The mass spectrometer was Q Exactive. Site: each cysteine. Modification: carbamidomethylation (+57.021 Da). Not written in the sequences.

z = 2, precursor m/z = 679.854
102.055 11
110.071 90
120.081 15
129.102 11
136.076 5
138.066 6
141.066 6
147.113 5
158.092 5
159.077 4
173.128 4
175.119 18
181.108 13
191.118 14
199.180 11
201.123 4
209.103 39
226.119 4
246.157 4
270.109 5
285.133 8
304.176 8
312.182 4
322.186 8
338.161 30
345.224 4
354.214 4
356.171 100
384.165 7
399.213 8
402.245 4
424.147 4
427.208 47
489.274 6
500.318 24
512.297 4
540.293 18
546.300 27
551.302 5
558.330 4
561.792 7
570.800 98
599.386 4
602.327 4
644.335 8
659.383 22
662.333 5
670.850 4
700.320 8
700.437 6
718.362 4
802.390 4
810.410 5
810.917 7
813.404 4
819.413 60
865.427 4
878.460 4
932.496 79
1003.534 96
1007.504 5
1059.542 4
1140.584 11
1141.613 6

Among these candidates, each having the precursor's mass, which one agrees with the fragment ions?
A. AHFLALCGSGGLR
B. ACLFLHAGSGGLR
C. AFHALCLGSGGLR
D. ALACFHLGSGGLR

Result: C, AFHALCLGSGGLR. Matched fragment ions of the b and y series: 12 for A, 7 for B, 17 for C and 9 for D.

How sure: 99%
Peak identities: 175.119 -> y1, 345.224 -> y3, 402.245 -> y4, 489.274 -> y5, 546.300 -> y6, 659.383 -> y7, 819.413 -> y8, 932.496 -> y9, 1003.534 -> y10, 1140.584 -> y11, 570.800 -> y11^2+, 644.335 -> y12^2+, 356.171 -> b3, 427.208 -> b4, 540.293 -> b5, 700.320 -> b6, 813.404 -> b7, 158.092 -> y1-NH3, 802.390 -> y8-NH3, 561.792 -> y11-H2O^2+, 338.161 -> b3-H2O, 191.118 -> a2, 399.213 -> a4, 512.297 -> a5, 670.850 -> precursor-H2O^2+, 181.108 -> int. HA-CO, 209.103 -> int. HA, 285.133 -> int. FH, 322.186 -> int. HAL, 110.071 -> imm(H), 120.081 -> imm(F)